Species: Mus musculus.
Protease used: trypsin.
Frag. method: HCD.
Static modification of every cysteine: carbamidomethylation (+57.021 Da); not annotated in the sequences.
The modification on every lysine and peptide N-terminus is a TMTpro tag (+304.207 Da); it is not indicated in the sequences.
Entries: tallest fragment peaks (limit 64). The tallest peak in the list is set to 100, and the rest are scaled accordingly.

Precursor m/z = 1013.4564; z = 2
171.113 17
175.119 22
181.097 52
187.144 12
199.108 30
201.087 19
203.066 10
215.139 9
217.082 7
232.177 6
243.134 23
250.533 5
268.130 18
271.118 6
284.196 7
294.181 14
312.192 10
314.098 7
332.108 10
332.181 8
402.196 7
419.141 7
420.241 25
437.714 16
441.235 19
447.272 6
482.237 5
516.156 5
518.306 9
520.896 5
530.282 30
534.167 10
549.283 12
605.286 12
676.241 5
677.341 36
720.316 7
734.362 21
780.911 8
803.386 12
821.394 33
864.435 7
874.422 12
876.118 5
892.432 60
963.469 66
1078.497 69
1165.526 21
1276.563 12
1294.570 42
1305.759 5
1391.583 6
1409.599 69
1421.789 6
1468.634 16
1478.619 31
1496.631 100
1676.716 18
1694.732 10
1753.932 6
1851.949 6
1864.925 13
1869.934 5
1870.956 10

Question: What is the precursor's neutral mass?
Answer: By the relation M = (m/z − 1.00728) × 2, M is 2024.898 Da.

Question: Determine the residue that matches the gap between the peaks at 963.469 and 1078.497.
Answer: The separation is 115.028, consistent with aspartate (D) at residue mass 115.027.

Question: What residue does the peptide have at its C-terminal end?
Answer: A = alanine.

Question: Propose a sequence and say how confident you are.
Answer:
#1 DEQGSAADSEDSPTIEA, high, 99%

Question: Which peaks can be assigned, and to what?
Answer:
int(PT-CO): 171.11
int(PT-H2O): 181.10
int(TI-CO): 187.14
int(PT): 199.11
y2-H2O: 201.09
int(DS): 203.07
int(TI): 215.14
int(SE): 217.08
int(IE): 243.13
int(PTI-H2O): 294.18
int(PTI): 312.19
int(DSE-H2O): 314.10
int(DSE): 332.11
y3: 332.18
int(SEDS): 419.14
b1: 420.24
int(PTIE): 441.24
y5: 530.28
b2: 549.28
b3: 677.34
b4: 734.36
b5-H2O: 803.39
b5: 821.39
a6: 864.44
b6-H2O: 874.42
b6: 892.43
b7: 963.47
b8: 1078.50
b9: 1165.53
b10-H2O: 1276.56
b10: 1294.57
b11-H2O: 1391.58
b11: 1409.60
a12: 1468.63
b12-H2O: 1478.62
b12: 1496.63
b14-H2O: 1676.72
b14: 1694.73